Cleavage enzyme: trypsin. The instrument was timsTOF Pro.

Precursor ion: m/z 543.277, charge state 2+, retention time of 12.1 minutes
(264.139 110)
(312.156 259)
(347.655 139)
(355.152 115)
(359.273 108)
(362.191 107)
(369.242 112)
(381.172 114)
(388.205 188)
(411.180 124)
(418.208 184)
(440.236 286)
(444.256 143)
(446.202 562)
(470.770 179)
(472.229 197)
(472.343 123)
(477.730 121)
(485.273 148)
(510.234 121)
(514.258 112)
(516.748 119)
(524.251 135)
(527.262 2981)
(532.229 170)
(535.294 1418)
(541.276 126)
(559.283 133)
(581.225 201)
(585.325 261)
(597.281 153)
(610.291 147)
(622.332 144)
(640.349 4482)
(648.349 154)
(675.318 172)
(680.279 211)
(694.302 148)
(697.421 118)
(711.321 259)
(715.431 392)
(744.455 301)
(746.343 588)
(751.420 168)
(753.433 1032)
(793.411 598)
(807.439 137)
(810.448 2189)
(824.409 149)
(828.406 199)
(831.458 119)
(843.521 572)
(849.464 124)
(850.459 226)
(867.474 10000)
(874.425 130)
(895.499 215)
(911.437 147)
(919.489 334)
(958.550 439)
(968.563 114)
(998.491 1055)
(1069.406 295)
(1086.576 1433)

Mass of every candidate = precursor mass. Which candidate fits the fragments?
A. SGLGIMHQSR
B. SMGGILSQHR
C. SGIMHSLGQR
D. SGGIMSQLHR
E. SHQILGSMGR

Choose B, SMGGILSQHR. Matches among the b and y ions: 5 for A, 9 for B, 2 for C, 3 for D and 2 for E.

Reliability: almost certain, 99%
Peak identities: 418.208: a5, 440.236: y3, 446.202: b5, 510.234: y4-NH3, 527.262: y4, 541.276: b6-H2O, 559.283: b6, 622.332: y5-H2O, 640.349: y5, 753.433: y6, 793.411: y7-NH3, 810.448: y7, 849.464: y8-H2O, 850.459: y8-NH3, 867.474: y8, 911.437: b9